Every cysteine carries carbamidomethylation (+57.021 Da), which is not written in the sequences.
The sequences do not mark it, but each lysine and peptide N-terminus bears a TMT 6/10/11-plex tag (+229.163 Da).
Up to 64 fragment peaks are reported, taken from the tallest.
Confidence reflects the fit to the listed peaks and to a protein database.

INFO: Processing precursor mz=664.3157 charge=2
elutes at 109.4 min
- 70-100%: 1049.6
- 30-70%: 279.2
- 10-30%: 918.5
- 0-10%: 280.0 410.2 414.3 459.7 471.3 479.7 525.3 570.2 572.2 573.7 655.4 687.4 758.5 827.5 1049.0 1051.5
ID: GLATDACMPY - secure, 99%
Modifications: only the fixed ones
Chemical formula: C54[13C]4H91N12[15N]O18S2
Monoisotopic mass: 1326.6151 Da
Mass error: +1.3 ppm
Explained intensity: 84%
Bonds covered: 4 of 9
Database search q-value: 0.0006
Neutral mass: 1326.617 Da
Peak identities:
279.2 y2
410.2 y3
570.2 y4
687.4 b5
758.5 b6
918.5 b7
1049.6 b8

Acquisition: Derived from Paratrimastix pyriformis. Sample conditions: material: cells; tmt channels: differential centrifugation subcellular fractions (LOPIT). Proteolysis was carried out with trypsin. Fragmentation: CID; instrument: Orbitrap Fusion. Fragments were measured at unit resolution, so match them within 0.5 m/z.